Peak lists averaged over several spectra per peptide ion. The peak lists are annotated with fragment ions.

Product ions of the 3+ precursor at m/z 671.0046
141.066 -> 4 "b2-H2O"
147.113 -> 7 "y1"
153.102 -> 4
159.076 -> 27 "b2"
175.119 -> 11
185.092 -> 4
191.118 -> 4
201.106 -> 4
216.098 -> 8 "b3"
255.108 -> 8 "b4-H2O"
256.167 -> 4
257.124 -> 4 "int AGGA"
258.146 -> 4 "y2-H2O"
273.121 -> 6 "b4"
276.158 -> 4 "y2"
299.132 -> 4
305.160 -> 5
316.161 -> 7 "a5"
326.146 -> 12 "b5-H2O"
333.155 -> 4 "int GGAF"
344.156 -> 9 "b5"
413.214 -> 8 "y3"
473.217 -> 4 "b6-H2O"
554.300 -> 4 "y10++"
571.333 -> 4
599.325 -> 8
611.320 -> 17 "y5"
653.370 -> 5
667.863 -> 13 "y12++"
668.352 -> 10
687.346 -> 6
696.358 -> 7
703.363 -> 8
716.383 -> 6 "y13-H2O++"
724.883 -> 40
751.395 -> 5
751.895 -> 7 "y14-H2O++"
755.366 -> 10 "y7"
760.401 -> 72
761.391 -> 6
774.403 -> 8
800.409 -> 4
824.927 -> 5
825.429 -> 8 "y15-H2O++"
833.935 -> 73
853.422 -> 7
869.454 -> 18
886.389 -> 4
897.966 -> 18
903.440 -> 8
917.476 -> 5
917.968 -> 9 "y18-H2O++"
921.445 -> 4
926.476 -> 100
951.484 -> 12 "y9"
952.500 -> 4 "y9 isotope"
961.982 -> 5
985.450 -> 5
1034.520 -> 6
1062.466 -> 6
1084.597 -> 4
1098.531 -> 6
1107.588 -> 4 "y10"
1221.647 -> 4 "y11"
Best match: SAGGAFAN(deam)INRPVSGPTHEK
Confidence: 0.95
Next best: SAGGAFANIN(deam)RPVSGPTHEK (0.05)
Modified residues: deamidation on N8; Protein: Disulfide-bond oxidoreductase YghU (yghU, Q46845); Location: 17-36; Species: Escherichia coli; Residues whose order the peaks leave open: S1-A2, F6-N8, P12-V13, S14-G15, P16-T17

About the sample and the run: The sample derives from Escherichia coli. Ions fragmented via HCD.